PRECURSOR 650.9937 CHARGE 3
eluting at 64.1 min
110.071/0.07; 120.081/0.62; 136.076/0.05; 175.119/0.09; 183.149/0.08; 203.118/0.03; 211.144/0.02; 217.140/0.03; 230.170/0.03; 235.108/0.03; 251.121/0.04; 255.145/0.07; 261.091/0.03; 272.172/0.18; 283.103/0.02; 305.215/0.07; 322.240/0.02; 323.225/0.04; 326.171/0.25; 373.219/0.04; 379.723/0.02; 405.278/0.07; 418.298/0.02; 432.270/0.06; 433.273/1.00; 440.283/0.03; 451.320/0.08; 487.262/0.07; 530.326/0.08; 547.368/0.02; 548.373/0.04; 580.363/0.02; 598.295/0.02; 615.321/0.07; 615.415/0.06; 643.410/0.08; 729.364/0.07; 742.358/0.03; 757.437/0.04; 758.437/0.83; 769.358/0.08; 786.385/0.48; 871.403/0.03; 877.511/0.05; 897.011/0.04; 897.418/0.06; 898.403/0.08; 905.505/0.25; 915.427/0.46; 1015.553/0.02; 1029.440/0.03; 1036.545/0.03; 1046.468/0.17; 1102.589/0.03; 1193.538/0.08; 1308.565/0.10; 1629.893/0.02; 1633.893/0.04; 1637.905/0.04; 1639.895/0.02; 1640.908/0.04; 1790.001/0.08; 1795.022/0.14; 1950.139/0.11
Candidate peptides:
- (tmtpro)-QPLDFMEGNQNTPR (0.99)
Formula: C77[13C]7H132N22[15N]2O27S; Precursor error: +0.1 ppm; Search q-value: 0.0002; Source protein: Inactive phospholipase C-like protein 1 (Plcl1, Q62688); Measured neutral mass: 1949.959 Da; Residues the ladder does not order: none
What each peak is: 433.273 -> b1, 758.437 -> b4, 120.081 -> immonium F, 786.385 -> y7, 915.427 -> y8, 326.171 -> PLD internal, 905.505 -> b5, 272.172 -> y2, 1046.468 -> y9, 1308.565 -> y11, 175.119 -> y1, 898.403 -> y8-NH3, 643.410 -> b3, 183.149 -> PL-CO internal, 769.358 -> y7-NH3, 1193.538 -> y10, 530.326 -> b2, 305.215 -> tag ion, 255.145 -> y2-NH3, 405.278 -> a1, 729.364 -> y6, 615.321 -> y5, 487.262 -> y4, 897.418 -> y8-H2O, 615.415 -> a3, 877.511 -> a5, 373.219 -> y3, 1029.440 -> y9-NH3, 261.091 -> ME internal, 1036.545 -> b6, 598.295 -> y5-NH3, 211.144 -> PL internal

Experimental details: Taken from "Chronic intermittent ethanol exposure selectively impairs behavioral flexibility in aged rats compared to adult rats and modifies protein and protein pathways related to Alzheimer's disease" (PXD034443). Organism of origin: Rattus norvegicus. Experimental condition: material: hippocampus; time: young adult (8 weeks old at start); tmt mix: ethanol gavage and water gavage rats; fraction: 22. Protein cleavage by trypsin. The instrument in this experiment was Q Exactive HF.